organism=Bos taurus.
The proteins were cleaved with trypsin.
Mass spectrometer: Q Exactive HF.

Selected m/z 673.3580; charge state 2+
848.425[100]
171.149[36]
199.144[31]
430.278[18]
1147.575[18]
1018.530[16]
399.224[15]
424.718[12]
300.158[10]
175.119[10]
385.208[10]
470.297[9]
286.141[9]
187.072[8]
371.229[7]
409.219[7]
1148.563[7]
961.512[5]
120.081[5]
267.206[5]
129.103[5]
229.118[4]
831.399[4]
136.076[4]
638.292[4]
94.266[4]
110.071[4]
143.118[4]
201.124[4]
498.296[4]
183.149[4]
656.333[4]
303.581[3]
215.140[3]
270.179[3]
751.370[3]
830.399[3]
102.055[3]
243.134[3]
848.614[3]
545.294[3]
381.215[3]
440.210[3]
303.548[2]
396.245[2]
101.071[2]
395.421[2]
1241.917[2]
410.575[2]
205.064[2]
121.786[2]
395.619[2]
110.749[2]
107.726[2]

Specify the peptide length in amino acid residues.
12 amino acid residues.

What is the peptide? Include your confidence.
VVEGLPINDFSR (near certain)

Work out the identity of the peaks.
y1 at 175.119, y3 at 409.219, y5 at 638.292, y6 at 751.370, y7 at 848.425, y7 2+ at 424.718, y8 at 961.512, y9 at 1018.530, y10 at 1147.575, b2 at 199.144, b4 at 385.208, b5 at 498.296, y7-NH3 at 831.399, a2 at 171.149, a5 at 470.297, int(EG) at 187.072, int(VE-CO) at 201.124, int(VE) at 229.118, int(VEG) at 286.141, int(EGL) at 300.158, int(VEGL) at 399.224, immonium E at 102.055, immonium F at 120.081

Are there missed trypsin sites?
The peptide contains none.

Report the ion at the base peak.
The peak at m/z 848.425 comes from y7, that is, the last 7 residues (PINDFSR), charge 1+.

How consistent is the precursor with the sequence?
With a calculated m/z of 673.3592, the error comes to -1.7 ppm.

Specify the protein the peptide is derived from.
Malate dehydrogenase, cytoplasmic (MDH1, Q3T145), residues 299 to 310.